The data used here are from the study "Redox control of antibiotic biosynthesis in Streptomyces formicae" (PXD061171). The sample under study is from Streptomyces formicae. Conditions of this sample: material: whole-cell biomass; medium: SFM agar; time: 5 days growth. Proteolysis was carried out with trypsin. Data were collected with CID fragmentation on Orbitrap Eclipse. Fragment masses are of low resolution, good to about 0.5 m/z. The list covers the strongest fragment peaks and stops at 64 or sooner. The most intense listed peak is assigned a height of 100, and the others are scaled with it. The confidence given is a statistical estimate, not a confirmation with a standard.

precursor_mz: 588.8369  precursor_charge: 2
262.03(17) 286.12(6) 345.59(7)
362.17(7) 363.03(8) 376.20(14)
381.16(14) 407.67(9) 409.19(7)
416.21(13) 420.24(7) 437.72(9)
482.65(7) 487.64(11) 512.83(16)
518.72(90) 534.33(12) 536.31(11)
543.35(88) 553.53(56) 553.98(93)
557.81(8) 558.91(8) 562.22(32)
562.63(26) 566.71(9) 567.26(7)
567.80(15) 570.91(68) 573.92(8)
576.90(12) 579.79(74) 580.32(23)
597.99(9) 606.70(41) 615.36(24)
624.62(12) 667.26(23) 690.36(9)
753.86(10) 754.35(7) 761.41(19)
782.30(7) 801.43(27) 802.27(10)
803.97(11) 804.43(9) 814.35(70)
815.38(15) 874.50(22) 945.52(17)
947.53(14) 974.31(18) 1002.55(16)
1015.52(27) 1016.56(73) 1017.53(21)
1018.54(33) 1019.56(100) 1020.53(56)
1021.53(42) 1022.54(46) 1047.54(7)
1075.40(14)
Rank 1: [+304.2071]-AGEQALAGR
Chance of being right: 99%
Lower-ranked matches: none
Modified residues: a TMTpro tag on the N-terminus
Theoretical neutral mass: 1175.6583 Da
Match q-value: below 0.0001
Protein: Shikimate 5-dehydrogenase I alpha (KY5_1280c, A0A291Q464)
Position in protein: 271-279
Species: Streptomyces formicae
Neutral mass: 1175.659 Da
Stretches of unproven order: G2-E3
Fragment annotation:
579.79 prec-H2O++
562.22 b3+
801.43 y8+
615.36 y6+
874.50 b6+
761.41 b5+
945.52 b7+
1002.55 b8+
376.20 b1+
416.21 y4+
534.33 a3+
802.27 y8+ iso1
690.36 b4+
286.12 y3-NH3+